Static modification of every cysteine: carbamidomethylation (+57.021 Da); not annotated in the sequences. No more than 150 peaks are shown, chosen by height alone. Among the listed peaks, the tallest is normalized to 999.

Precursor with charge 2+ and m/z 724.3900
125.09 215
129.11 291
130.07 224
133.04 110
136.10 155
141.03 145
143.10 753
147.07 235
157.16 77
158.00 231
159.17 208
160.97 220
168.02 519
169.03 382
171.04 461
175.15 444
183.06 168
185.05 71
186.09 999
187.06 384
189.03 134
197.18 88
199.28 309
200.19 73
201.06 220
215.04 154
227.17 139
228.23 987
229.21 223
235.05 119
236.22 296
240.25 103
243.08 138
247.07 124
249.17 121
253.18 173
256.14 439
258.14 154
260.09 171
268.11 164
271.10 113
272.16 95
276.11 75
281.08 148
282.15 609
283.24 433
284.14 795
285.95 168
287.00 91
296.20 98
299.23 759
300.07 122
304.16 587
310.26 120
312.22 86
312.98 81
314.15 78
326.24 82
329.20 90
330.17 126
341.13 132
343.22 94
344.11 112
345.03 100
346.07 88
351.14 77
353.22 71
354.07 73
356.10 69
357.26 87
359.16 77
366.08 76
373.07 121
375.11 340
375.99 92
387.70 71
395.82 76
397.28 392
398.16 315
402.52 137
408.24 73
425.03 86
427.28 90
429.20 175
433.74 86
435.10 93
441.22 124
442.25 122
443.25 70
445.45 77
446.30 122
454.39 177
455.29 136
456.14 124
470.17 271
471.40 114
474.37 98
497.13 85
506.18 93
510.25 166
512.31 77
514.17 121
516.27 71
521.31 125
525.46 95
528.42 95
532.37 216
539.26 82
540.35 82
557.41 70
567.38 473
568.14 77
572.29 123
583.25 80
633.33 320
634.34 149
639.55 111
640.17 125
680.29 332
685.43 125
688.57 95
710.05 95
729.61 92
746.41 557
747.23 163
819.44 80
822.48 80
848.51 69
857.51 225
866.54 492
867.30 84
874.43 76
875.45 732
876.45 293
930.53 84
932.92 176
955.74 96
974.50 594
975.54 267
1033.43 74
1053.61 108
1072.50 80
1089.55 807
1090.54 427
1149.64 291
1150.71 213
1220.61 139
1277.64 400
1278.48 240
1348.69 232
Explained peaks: y1-H2O (129.11); Imm-Y (136.10); y1 (147.07); Imm-W (159.17); b2 (186.09); b3-NH3 (282.15); b3 (299.23); y2 (310.26); y3 (397.28); y7++ (433.74); y4 (510.25); y5 (567.38); y6 (680.29); y7-H2O (848.51); y7 (866.54); y9 (1149.64); y9 isotope (1150.71)
Matches:
1. QGIPWWLGLSYK: favoured, 70%
2. QGLPWWLGISYK: outside chance, 30%

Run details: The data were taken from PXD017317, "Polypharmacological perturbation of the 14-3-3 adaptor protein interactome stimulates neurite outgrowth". organism=Rattus norvegicus. The sample: material: cortical neuron lysate; time: 7 days in vitro; extract: GST-14-3-3 epsilon pull-down. The protease here was trypsin. Data were collected on Orbitrap Fusion. MS2 resolution: low (0.5 m/z tolerance).